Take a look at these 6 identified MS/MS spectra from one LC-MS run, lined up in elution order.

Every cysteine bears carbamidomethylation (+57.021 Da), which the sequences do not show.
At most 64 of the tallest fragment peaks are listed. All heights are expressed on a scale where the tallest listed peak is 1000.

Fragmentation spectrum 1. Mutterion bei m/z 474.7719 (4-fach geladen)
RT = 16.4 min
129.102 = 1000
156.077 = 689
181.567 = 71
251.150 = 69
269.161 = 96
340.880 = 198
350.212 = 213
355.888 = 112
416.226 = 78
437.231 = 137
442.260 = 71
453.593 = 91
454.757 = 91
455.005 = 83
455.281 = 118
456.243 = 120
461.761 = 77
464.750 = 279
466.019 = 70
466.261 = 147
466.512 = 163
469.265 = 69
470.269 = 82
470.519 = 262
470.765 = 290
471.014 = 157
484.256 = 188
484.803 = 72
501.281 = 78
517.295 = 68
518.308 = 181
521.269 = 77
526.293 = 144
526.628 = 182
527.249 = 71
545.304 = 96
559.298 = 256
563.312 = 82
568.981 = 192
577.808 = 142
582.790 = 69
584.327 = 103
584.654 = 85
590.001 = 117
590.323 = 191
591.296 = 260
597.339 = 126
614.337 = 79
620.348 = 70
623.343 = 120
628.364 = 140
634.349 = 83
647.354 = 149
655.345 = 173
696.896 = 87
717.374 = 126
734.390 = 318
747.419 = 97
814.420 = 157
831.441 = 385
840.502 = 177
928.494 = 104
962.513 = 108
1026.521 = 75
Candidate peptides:
* KEEARKLLPPSEKRTN (90%)
Elemental formula: C81H142N26O26
Species: Homo sapiens
Interpreted peaks:
| m/z | ion |
|---|---|
| 355.888 | b9^3 |
| 416.226 | y7^2 |
| 464.750 | y8^2 |
| 470.269 | precursor-H2O^4 |
| 470.519 | precursor-NH3^4 |
| 484.803 | b8^2 |
| 501.281 | y4-NH3 |
| 518.308 | y4 |
| 590.001 | y15^3 |
| 614.337 | b5 |
| 647.354 | y5 |
| 734.390 | y6 |
| 814.420 | y7-NH3 |
| 831.441 | y7 |
| 928.494 | y8 |

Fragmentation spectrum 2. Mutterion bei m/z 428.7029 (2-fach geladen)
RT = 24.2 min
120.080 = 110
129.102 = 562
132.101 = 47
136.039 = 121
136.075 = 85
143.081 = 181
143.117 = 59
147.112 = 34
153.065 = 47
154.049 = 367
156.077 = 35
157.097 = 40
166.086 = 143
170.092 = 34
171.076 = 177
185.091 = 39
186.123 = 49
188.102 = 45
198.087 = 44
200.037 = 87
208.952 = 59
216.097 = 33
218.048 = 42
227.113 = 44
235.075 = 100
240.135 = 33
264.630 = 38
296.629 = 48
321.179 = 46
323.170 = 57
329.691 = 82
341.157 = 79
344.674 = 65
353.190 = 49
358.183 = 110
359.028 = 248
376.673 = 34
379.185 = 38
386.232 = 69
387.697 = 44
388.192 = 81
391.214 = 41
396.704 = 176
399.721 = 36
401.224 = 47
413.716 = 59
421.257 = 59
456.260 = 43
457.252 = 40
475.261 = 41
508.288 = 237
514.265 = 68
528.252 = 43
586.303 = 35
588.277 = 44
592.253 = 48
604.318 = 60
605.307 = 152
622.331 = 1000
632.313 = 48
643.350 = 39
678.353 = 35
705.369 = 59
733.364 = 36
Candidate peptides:
* SM[Oxidation]NSRVF (99%)
Elemental formula: C35H57N11O12S
Interpreted peaks:
| m/z | ion |
|---|---|
| 120.080 | immonium F |
| 166.086 | y1 |
| 171.076 | b2-CH4SO |
| 235.075 | b2 |
| 296.629 | b5^2 |
| 358.183 | int NSR |
| 376.673 | y6-NH3^2 |
| 396.704 | precursor-CH4SO^2 |
| 421.257 | y3 |
| 457.252 | int NSRV |
| 508.288 | y4 |
| 528.252 | b5-CH4SO |
| 592.253 | b5 |
| 604.318 | y5-H2O |
| 605.307 | y5-NH3 |
| 622.331 | y5 |
| 705.369 | y6-CH4SO |

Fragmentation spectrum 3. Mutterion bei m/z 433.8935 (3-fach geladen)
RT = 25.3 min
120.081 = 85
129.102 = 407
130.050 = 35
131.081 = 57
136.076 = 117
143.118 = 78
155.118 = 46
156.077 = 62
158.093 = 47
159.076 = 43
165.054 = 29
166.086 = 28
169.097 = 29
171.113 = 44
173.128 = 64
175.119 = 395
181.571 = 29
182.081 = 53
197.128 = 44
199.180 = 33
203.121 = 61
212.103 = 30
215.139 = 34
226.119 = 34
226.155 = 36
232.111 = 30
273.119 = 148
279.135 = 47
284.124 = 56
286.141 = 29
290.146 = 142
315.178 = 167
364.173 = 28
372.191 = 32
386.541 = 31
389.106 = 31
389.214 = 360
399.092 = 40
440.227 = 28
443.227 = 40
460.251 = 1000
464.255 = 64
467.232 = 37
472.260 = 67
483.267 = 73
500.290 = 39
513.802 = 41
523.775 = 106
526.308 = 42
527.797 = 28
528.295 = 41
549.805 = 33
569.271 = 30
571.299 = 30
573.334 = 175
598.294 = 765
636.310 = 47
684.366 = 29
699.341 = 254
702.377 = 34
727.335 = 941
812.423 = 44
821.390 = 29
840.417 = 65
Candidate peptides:
* SARPADEIAVDR (99%)
Elemental formula: C53H90N18O20
Species: Homo sapiens
Interpreted peaks:
| m/z | ion |
|---|---|
| 131.081 | a2 |
| 143.118 | int AV-CO |
| 158.093 | b3^2 |
| 159.076 | b2 |
| 169.097 | int PA |
| 171.113 | int AV |
| 175.119 | y1 |
| 273.119 | y2-NH3 |
| 284.124 | int PAD |
| 286.141 | int AVD |
| 290.146 | y2 |
| 315.178 | b3 |
| 364.173 | b7^2 |
| 372.191 | y3-NH3 |
| 389.214 | y3 |
| 440.227 | int RPAD |
| 443.227 | y4-NH3 |
| 460.251 | y4 |
| 483.267 | b5 |
| 571.299 | y10^2 |
| 573.334 | y5 |
| 598.294 | b6 |
| 684.366 | y6-H2O |
| 699.341 | a7 |
| 702.377 | y6 |
| 727.335 | b7 |
| 812.423 | a8 |
| 840.417 | b8 |

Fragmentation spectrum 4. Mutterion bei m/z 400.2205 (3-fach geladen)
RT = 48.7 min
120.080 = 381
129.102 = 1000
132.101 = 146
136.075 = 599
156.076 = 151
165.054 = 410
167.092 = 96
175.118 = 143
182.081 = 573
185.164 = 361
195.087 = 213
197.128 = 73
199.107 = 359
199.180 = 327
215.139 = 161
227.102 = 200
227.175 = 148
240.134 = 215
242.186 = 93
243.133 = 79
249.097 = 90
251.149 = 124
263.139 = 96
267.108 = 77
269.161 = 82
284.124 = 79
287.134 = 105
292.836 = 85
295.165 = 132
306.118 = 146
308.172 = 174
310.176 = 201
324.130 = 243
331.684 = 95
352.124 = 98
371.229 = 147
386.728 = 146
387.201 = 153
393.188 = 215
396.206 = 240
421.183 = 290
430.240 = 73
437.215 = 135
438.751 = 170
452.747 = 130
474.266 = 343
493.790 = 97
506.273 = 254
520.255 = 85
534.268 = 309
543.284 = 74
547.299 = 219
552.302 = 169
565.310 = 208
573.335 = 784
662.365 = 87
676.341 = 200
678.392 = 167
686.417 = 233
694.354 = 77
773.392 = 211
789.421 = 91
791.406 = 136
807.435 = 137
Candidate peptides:
* LPEGHLKELY (98%)
Elemental formula: C56H87N13O16
Species: Homo sapiens
Interpreted peaks:
| m/z | ion |
|---|---|
| 136.075 | immonium Y |
| 182.081 | y1 |
| 295.165 | y2 |
| 430.240 | y7^2 |
| 452.747 | b8^2 |
| 506.273 | a5 |
| 534.268 | b5 |
| 543.284 | y9^2 |
| 552.302 | y4 |

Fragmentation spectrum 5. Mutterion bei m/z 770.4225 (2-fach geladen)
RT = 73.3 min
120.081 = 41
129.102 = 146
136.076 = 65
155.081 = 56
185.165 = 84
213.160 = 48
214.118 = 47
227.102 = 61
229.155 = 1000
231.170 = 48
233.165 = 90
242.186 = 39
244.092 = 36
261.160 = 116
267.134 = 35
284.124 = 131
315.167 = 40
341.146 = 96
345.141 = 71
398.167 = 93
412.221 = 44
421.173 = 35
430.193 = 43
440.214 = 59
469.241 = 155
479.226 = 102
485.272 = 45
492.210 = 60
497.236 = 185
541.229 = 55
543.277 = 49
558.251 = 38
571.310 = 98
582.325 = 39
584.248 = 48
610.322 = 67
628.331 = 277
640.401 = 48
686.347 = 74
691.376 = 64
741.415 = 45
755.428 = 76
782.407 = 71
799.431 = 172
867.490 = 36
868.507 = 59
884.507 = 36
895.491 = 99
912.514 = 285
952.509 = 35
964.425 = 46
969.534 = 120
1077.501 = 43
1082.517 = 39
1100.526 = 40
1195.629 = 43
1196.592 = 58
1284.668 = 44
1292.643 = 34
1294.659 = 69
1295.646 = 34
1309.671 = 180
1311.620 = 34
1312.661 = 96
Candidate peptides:
* IKQDSNLIGPEGGVL (98%)
Elemental formula: C67H114N18O23
Species: Homo sapiens
Interpreted peaks:
| m/z | ion |
|---|---|
| 213.160 | y2-H2O |
| 214.118 | int GGV |
| 231.170 | y2 |
| 242.186 | b2 |
| 244.092 | int EGG |
| 284.124 | int GPE |
| 315.167 | int SNL |
| 341.146 | int GPEG |
| 430.193 | int DSNL |
| 440.214 | int PEGGV |
| 485.272 | b4 |
| 571.310 | y6 |
| 610.322 | y7-H2O |
| 628.331 | y7 |
| 686.347 | b6 |
| 741.415 | y8 |
| 782.407 | b7-NH3 |
| 799.431 | b7 |
| 895.491 | b8-NH3 |
| 912.514 | b8 |
| 952.509 | b9-NH3 |
| 969.534 | b9 |
| 1195.629 | b11 |
| 1292.643 | b13-NH3 |
| 1309.671 | b13 |

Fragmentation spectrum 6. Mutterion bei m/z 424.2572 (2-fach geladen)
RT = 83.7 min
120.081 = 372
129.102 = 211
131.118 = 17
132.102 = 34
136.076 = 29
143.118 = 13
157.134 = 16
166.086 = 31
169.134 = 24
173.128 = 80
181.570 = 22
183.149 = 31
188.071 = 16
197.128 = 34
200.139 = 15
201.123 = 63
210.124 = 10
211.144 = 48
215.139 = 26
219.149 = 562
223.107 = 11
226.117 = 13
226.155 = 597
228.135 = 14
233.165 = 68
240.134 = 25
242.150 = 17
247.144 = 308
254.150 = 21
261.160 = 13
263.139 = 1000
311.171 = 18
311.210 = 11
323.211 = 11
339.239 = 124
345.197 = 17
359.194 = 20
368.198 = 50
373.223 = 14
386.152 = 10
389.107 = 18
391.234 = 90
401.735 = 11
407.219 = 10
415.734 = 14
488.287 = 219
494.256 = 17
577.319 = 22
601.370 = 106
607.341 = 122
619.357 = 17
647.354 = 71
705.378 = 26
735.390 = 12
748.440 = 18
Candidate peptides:
* VFIPKPF (99%)
Elemental formula: C45H66N8O8
Species: Homo sapiens
Interpreted peaks:
| m/z | ion |
|---|---|
| 120.081 | immonium F |
| 166.086 | y1 |
| 183.149 | int IP-CO |
| 211.144 | int IP |
| 219.149 | a2 |
| 226.155 | int PK |
| 233.165 | int FI-CO |
| 247.144 | b2 |
| 261.160 | int FI |
| 263.139 | y2 |
| 323.211 | int PKP |
| 339.239 | int IPK |
| 373.223 | y3-H2O |
| 391.234 | y3 |
| 488.287 | y4 |
| 601.370 | y5 |
| 748.440 | y6 |

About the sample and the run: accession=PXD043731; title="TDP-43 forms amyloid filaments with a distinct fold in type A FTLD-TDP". The material is from Homo sapiens. For digestion, chymotrypsin was used. Spectra were acquired by HCD fragmentation; the instrument was Orbitrap Eclipse.